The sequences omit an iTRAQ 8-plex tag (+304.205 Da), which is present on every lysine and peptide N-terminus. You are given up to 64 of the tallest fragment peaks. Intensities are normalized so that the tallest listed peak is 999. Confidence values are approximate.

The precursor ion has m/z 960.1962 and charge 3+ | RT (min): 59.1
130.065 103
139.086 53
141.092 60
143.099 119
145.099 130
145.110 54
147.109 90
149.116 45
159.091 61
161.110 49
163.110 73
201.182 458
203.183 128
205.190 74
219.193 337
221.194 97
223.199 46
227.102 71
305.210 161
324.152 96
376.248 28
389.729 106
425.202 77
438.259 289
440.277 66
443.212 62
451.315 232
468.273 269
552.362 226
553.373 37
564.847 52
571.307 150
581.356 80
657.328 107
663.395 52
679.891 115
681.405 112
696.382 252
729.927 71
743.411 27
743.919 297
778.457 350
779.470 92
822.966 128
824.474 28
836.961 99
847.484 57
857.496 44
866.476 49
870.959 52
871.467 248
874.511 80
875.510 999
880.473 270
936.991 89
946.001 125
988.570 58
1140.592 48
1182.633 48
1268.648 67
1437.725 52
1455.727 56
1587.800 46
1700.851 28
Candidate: YLDKTEQWSMLPPETK [99%]
Precursor error: -1.6 ppm | Intensity explained: 60% | Bond coverage: 14 of 15 | Precursor neutral mass: 2877.567 Da | Stretches of unproven order: T5-E6
Peaks accounted for: y5 at 875.510; y4 at 778.457; b7 2+ at 743.919; y5 2+ at 438.259; b9 2+ at 880.473; b1 at 468.273; b3 at 696.382; b9-H2O 2+ at 871.467; y1 at 451.315; y2 at 552.362; intact tag at 305.210; b10 2+ at 946.001; b6 2+ at 679.891; y3 at 681.405; y4 2+ at 389.729; b8 2+ at 836.961; internal PPE at 324.152; b10-H2O 2+ at 936.991; b2 at 581.356; internal PPET at 425.202; internal PE at 227.102; a1 at 440.277; imm. W at 159.091; y3-H2O at 663.395; b4 2+ at 564.847; y14-H2O 2+ at 1140.592; y5-H2O at 857.496

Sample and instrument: organism=Bos taurus. Protease used: trypsin. The mass spectrometer used was LTQ Orbitrap, with HCD as the fragmentation method.